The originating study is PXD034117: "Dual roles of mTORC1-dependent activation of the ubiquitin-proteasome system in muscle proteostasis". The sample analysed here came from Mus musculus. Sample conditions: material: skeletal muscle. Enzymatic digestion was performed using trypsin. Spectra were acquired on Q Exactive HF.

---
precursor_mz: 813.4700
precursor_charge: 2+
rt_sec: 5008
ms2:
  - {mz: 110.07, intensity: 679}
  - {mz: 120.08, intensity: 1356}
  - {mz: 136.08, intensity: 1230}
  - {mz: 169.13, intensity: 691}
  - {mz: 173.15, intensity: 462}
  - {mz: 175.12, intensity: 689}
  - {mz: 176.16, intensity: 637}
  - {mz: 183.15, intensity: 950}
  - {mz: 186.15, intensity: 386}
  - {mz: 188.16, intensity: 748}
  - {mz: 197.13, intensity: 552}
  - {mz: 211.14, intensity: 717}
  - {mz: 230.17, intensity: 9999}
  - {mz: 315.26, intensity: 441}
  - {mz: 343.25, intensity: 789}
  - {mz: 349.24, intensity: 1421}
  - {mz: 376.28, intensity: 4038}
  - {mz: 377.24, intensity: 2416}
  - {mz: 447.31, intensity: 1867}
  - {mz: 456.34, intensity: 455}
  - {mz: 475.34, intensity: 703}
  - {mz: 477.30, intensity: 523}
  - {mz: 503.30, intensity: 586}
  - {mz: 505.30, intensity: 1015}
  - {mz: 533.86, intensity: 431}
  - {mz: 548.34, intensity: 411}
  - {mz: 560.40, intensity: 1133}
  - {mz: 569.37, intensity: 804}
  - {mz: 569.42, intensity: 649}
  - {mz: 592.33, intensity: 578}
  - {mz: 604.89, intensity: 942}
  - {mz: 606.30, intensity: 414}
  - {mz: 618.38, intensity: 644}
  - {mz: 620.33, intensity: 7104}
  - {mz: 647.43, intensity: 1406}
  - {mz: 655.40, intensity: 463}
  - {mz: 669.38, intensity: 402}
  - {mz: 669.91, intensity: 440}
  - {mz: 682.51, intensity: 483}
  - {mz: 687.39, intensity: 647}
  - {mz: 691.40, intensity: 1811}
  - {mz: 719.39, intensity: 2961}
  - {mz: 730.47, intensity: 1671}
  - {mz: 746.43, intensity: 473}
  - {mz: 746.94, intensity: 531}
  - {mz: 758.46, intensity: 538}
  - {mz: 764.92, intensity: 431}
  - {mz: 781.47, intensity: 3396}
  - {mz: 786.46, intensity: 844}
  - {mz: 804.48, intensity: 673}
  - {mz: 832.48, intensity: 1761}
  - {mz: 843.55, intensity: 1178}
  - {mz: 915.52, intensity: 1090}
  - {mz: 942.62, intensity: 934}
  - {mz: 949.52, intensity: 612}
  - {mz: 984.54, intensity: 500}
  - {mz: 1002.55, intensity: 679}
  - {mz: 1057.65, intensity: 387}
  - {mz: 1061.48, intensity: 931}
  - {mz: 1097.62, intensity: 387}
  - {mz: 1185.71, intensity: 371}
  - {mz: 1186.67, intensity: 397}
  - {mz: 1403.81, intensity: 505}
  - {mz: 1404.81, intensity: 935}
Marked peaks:
  120.08 imm F
  230.17 whole tag
  349.24 a1
  376.28 y1
  377.24 b1
  447.31 y2
  477.30 a2
  505.30 b2
  560.40 y3
  592.33 a3
  620.33 b3
  647.43 y4
  691.40 a4
  719.39 b4
  730.47 y5-CH4SO
  781.47 precursor-CH4SO++
  804.48 a5
  832.48 b5
  843.55 y6-CH4SO
  915.52 b6-CH4SO
  942.62 y7-CH4SO
  1002.55 b7-CH4SO
  1057.65 y8-CH4SO
  1185.71 y9-CH4SO
  1186.67 b9-CH4SO
Possible sequences:
* (tmt)-FQDVLM(ox)SLAK(tmt) | 99%
Calculated mass: 1624.9264 Da
Matched intensity: 68%
Cleavages seen: 9 of 9
Observed mass: 1624.925 Da